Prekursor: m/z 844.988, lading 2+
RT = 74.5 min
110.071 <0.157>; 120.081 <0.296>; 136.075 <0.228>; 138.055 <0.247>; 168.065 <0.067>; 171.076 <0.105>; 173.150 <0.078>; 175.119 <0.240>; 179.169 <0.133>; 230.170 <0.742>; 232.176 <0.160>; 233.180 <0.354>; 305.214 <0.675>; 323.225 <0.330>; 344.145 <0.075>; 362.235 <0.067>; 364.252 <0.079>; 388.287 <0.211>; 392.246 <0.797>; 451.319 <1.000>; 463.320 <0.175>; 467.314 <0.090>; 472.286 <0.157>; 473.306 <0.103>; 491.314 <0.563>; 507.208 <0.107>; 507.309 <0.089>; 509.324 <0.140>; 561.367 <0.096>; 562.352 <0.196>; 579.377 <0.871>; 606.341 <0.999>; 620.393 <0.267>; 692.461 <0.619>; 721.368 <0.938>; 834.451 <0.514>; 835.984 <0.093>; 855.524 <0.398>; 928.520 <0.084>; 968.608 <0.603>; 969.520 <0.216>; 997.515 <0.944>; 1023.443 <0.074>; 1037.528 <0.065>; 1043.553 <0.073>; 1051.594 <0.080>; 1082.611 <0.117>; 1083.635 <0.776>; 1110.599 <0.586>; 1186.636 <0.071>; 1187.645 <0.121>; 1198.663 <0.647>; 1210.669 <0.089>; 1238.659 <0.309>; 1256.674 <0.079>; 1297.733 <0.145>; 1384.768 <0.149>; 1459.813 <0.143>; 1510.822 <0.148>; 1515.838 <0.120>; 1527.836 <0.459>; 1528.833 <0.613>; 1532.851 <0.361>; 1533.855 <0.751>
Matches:
1) [TMTpro]-SVN[Deamidated]DLYIQK[TMTpro] (confidence 99%)
Modified residues: a TMTpro tag on the N-terminus, deamidation on N3 and a TMTpro tag on K9
Share of listed intensity explained: 63%
Backbone bonds with an ion: 8 of 8
Protein: Heparin cofactor 2 (SERPIND1, P05546)
Protein positions: 220-228
Species: Homo sapiens
Matched peaks: 136.075 Y immonium, 305.214 cleaved tag, 344.145 internal N[Deamidated]DL, 364.252 a1, 392.246 b1, 451.319 y1, 463.320 a2, 473.306 b2-H2O, 491.314 b2, 507.208 internal N[Deamidated]DLY, 561.367 y2-H2O, 562.352 y2-NH3, 579.377 y2, 606.341 b3, 692.461 y3, 721.368 b4, 834.451 b5, 835.984 parent-H2O++, 855.524 y4, 968.608 y5, 969.520 a6, 997.515 b6, 1083.635 y6, 1110.599 b7, 1198.663 y7, 1210.669 a8, 1238.659 b8, 1297.733 y8

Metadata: Sample from Homo sapiens. The proteins had been digested by trypsin. Tandem mass spectra were obtained on Orbitrap Exploris 480 by means of HCD fragmentation.